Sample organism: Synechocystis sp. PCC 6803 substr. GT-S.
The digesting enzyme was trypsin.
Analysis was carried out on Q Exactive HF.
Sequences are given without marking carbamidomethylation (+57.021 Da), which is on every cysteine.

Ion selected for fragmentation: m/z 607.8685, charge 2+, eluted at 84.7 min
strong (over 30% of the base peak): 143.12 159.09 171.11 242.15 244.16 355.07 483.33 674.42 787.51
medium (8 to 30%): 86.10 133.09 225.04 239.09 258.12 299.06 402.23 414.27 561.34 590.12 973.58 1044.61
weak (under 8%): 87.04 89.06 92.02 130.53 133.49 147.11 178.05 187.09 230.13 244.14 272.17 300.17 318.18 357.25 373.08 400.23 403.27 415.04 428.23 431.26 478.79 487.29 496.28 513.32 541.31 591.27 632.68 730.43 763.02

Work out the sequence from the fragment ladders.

The precursor, m/z 607.8685 with charge state 2+, has neutral mass 1213.722 Da.

y ladder from the C-terminus, baseline water + proton = 19.018:
y1 147.11: +128.09 = K
y2 244.16: +97.05 = P
y3 357.25: +113.09 = L/I
y4 414.27: +57.02 = G
y5 561.34: +147.07 = F
y6 674.42: +113.08 = L/I
y7 787.51: +113.09 = L/I
y8 973.58: +186.07 = W
y9 1044.61: +71.03 = A
Whole peptide (MH+) minus the last y ion: 170.12 = a mass that would fit A + V, or G + L/I

Here is the b series, read from the N-terminus and starting from a proton (1.007):
b2 171.11: +170.10 = a mass that would fit A + V, or G + L/I
b3 242.15: +71.04 = A
b4 428.23: +186.08 = W
b5 541.31: +113.08 = L/I

Result: [170.10 Da]AWLLFGLPK, incomplete where a mass is shown. L is written for L/I.

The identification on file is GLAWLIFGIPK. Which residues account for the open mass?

- GL: calculated 170.106, observed 170.10
Whole peptide: calculated 1213.722 Da, measured 1213.722.

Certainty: high
Fragment matches: {"86.10": "imm(L/I)", "143.12": "a2", "147.11": "y1", "159.09": "imm(W)", "171.11": "b2", "230.13": "int. AW-CO", "242.15": "b3", "244.16": "y2", "258.12": "int. AW", "272.17": "int. WL-CO", "300.17": "int. WL", "318.18": "int. IFG", "357.25": "y3", "400.23": "a4", "414.27": "y4", "428.23": "b4", "431.26": "int. LIFG", "478.79": "y8-NH3(2+)", "487.29": "y8(2+)", "513.32": "a5", "541.31": "b5", "561.34": "y5", "674.42": "y6", "787.51": "y7", "973.58": "y8", "1044.61": "y9"}